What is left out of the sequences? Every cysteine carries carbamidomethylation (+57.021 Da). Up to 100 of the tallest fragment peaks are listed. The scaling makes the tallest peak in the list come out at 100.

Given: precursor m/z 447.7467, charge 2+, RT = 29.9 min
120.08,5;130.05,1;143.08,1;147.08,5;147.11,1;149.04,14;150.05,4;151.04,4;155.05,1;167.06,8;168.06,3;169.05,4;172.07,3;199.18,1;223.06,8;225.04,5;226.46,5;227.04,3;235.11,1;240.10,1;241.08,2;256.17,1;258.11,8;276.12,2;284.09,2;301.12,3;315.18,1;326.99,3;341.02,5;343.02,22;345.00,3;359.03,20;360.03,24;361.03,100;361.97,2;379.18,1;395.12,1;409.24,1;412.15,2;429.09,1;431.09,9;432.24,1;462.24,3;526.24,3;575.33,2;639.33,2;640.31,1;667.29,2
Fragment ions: 379.18 y3+ +GM[+15.9949]R; 526.24 y4+ +F; 639.33 y5+ +L; 143.08 b2+ +AA; 256.17 b3+ +L; 462.24 y4-CH4SO+; 575.33 y5-CH4SO+; 120.08 F immonium
Rank 1: AALLFGM[+15.9949]R, highly likely
Modified residues: oxidation on M7; Formula: C40H67N11O10S; Calculated monoisotopic mass: 893.4793 Da; Bond coverage: 4 of 7; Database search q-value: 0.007; Stretches of unproven order: G6-R8

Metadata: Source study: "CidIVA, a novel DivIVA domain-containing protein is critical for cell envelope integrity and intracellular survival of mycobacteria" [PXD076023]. The study examines the function of DivIVA-domain proteins of Mycobacterium smegmatis, here the interaction partners of Msm5083 in lipid biogenesis. Anti-FLAG immunoprecipitates from a strain expressing 3XFLAG-tagged Msm5083 and from a control strain carrying the empty 3XFLAG vector, both grown 12 h, were compared in four biological replicates each. Conditions of this sample: organism: Mycobacterium smegmatis; material: cell lysate immunoprecipitate; treatment: anti-FLAG pull-down; time: 12 h growth. Peptides were generated by digestion with trypsin. Run on orbitrap, fragmented with HCD.